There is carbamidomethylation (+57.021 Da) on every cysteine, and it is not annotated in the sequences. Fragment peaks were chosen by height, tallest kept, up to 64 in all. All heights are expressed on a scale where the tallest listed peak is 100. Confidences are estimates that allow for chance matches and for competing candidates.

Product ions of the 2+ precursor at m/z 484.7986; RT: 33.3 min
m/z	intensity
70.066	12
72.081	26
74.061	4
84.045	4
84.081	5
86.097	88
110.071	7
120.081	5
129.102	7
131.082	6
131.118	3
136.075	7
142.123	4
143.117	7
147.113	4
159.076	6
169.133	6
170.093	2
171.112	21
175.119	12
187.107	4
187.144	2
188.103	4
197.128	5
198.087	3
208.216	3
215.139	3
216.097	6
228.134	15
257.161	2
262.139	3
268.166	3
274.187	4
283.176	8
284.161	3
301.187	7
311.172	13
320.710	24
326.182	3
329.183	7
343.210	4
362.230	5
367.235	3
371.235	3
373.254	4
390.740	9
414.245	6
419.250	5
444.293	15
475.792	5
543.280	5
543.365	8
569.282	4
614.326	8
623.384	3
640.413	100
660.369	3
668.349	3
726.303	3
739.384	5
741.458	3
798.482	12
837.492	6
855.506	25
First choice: LGGTPVAVVR (very high, 99%)
Mods: none; Monoisotopic mass: 967.5815 Da; Mass error: +1.2 ppm; Cleavages seen: 9 of 9; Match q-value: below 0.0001; Precursor neutral mass: 967.583 Da
Fragment annotation: y6 (640.413); imm(L/I) (86.097); imm(V) (72.081); y9 (855.506); y6^2+ (320.710); b2 (171.112); y4 (444.293); b3 (228.134); b4-H2O (311.172); y8 (798.482); y1 (175.119); imm(P) (70.066); y8-H2O^2+ (390.740); y5 (543.365); a2 (143.117); b4 (329.183); a4 (301.187); y9-H2O (837.492); int. PV-CO (169.133); int. GT-CO (131.082); int. GT (159.076); int. GGT (216.097); int. PV (197.128); y7-H2O^2+ (362.230); prec-H2O^2+ (475.792); y9-H2O^2+ (419.250); y2 (274.187); imm(T) (74.061); y3 (373.254); int. GGT-H2O (198.087); int. PVA (268.166); y7^2+ (371.235); int. PVAV (367.235); y6-NH3 (623.384); y7 (741.458); y2-NH3 (257.161)

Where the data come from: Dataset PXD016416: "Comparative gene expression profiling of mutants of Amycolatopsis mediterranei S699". The sample under study is from Amycolatopsis mediterranei S699. Conditions of this sample: material: cells. Protein digestion was performed with trypsin. Note that the instrument was Q Exactive.